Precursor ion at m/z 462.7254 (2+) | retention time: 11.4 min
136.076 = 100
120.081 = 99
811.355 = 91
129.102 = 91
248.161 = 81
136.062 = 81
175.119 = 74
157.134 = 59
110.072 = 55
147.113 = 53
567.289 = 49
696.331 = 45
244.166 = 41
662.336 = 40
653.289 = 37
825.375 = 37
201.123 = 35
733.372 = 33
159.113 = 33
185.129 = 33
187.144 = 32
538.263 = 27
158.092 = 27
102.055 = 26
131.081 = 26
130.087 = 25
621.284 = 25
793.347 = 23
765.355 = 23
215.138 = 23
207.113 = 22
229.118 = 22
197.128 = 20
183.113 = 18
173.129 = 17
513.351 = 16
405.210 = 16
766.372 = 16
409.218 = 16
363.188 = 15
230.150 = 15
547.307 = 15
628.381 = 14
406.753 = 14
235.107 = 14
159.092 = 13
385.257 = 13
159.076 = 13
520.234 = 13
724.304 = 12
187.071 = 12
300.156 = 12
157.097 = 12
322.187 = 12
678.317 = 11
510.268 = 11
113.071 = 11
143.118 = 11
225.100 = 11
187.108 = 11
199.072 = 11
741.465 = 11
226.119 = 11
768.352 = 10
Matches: {"VGFTDTER": 0.90}
Elemental formula: C39H61N11O15
Monoisotopic mass: 923.4349 Da
Error: +1.5 ppm
Species: Saccharomyces cerevisiae
Order not shown by the fragments: F3-T4
Interpreted peaks:
136.076 = 100 ?
120.081 = 99 immonium F
811.355 = 91 ?
129.102 = 91 a2
248.161 = 81 ?
136.062 = 81 ?
175.119 = 74 y1
157.134 = 59 ?
110.072 = 55 ?
147.113 = 53 ?
567.289 = 49 ?
696.331 = 45 ?
244.166 = 41 ?
662.336 = 40 ?
653.289 = 37 ?
825.375 = 37 y7
201.123 = 35 ?
733.372 = 33 ?
159.113 = 33 ?
185.129 = 33 ?
187.144 = 32 ?
538.263 = 27 ?
158.092 = 27 y1-NH3
102.055 = 26 immonium E
131.081 = 26 ?
130.087 = 25 ?
621.284 = 25 b6
793.347 = 23 ?
765.355 = 23 ?
215.138 = 23 ?
207.113 = 22 ?
229.118 = 22 ?
197.128 = 20 ?
183.113 = 18 ?
173.129 = 17 ?
513.351 = 16 ?
405.210 = 16 b4
766.372 = 16 ?
409.218 = 16 ?
363.188 = 15 ?
230.150 = 15 ?
547.307 = 15 ?
628.381 = 14 ?
406.753 = 14 ?
235.107 = 14 ?
159.092 = 13 ?
385.257 = 13 ?
159.076 = 13 ?
520.234 = 13 b5
724.304 = 12 ?
187.071 = 12 ?
300.156 = 12 ?
157.097 = 12 b2
322.187 = 12 ?
678.317 = 11 ?
510.268 = 11 ?
113.071 = 11 ?
143.118 = 11 ?
225.100 = 11 ?
187.108 = 11 ?
199.072 = 11 ?
741.465 = 11 ?
226.119 = 11 ?
768.352 = 10 y6

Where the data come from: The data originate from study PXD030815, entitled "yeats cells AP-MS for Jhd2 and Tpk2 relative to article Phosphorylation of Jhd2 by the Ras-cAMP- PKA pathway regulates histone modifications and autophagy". The specimen is from Saccharomyces cerevisiae. Recorded for this sample: material: affinity-purified protein complexes from cell lysate; medium: YPD rich medium; time: grown to OD600 1.0; extract: anti-FLAG or IgG bead affinity purification, on-bead trypsin digest. The digesting enzyme was trypsin. Instrument: Q Exactive HF, HCD.